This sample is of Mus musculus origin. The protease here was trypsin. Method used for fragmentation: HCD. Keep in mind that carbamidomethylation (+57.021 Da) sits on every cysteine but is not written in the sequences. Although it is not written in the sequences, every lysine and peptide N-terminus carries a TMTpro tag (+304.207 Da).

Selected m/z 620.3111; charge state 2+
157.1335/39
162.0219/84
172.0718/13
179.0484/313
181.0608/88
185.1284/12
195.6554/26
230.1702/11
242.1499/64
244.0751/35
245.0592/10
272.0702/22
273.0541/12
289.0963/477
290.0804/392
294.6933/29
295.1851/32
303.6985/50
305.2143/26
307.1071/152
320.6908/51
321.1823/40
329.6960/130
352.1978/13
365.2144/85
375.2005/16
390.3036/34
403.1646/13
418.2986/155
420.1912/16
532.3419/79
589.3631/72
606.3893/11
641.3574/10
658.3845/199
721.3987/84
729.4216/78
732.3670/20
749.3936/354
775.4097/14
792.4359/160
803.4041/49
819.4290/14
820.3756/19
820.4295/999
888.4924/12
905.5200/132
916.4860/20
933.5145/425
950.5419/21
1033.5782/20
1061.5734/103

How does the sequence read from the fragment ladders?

The precursor m/z of 620.3111 at charge 2+ translates to a neutral mass of 1238.608 Da.

From a start of water plus a proton (19.018), the y ions read from the C-terminal end:
y1 179.0484: +160.0306 = C(+57.02)
y2 307.1071: +128.0587 = Q
y3 420.1912: +113.0841 = L/I
Taking the last y ion from MH+ leaves 819.42 = an open gap

b series, read from the N-terminus, starting from a proton (1.007):
b1 418.2986: +417.2913 = L/I with the terminal +304.21
b2 532.3419: +114.0433 = N
b3 589.3631: +57.0212 = G
b4 749.3936: +160.0305 = C(+57.02)
b5 820.4295: +71.0359 = A
b6 933.5145: +113.0850 = L/I
b7 1061.5734: +128.0589 = Q
Difference between MH+ less water and the last b ion: 160.03 = C(+57.02)

Answer: the peptide is INGCAIQC, with calculated mass 1238.607 Da. The masses do not tell L from I, so that choice is not read from the ladders.

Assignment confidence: 0.99
Peak assignments: {"y1": 179.0484, "y2": 307.1071, "y3": 420.1912, "b1": 418.2986, "b2": 532.3419, "b3": 589.3631, "b4": 749.3936, "b5": 820.4295, "b6": 933.5145, "b7": 1061.5734, "y2-H2O": 289.0963, "y2-NH3": 290.0804, "y3-NH3": 403.1646, "b4-NH3": 732.3670, "b5-NH3": 803.4041, "b6-NH3": 916.4860, "a1": 390.3036, "a4": 721.3987, "a5": 792.4359, "a6": 905.5200, "a7": 1033.5782, "int. AI-CO": 157.1335, "int. NG": 172.0718, "int. AI": 185.1284, "int. IQ": 242.1499, "cleaved tag": 305.2143}